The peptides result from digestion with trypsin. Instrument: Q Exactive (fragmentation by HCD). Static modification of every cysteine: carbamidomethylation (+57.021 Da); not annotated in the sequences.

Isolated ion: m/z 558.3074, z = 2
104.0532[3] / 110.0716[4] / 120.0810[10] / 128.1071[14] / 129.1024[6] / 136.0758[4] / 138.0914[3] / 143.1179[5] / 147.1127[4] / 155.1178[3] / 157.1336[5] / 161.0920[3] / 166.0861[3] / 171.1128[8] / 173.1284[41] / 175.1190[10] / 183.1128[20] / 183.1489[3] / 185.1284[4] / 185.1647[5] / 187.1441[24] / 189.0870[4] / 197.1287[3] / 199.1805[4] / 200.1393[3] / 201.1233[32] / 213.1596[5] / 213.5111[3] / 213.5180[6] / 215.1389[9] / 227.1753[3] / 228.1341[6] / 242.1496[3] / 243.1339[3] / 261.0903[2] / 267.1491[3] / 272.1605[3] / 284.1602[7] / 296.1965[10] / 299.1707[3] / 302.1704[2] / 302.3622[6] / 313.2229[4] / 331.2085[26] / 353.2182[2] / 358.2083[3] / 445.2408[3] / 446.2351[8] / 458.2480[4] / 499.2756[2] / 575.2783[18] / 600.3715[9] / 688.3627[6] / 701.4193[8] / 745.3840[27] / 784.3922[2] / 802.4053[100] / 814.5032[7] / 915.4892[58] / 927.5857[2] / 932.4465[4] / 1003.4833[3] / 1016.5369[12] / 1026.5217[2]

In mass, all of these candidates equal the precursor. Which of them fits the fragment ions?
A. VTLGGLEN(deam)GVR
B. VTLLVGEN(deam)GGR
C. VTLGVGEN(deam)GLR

A
b and y ions with a match: 11 for A, 6 for B and 7 for C.

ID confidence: high, 99%
Matched peaks:
802.4053,y8
915.4892,y9
173.1284,a2
201.1233,b2
745.3840,y7
331.2085,y3
187.1441,int TL-CO
183.1128,b2-H2O
575.2783,y5
1016.5369,y10
175.1190,y1
296.1965,b3-H2O
215.1389,int TL
171.1128,int LG
446.2351,y4
688.3627,y6
228.1341,int LGG
143.1179,int LG-CO
458.2480,y9++
243.1339,int LE
197.1287,int TL-H2O
272.1605,int TLG
784.3922,y8-H2O
353.2182,b4-H2O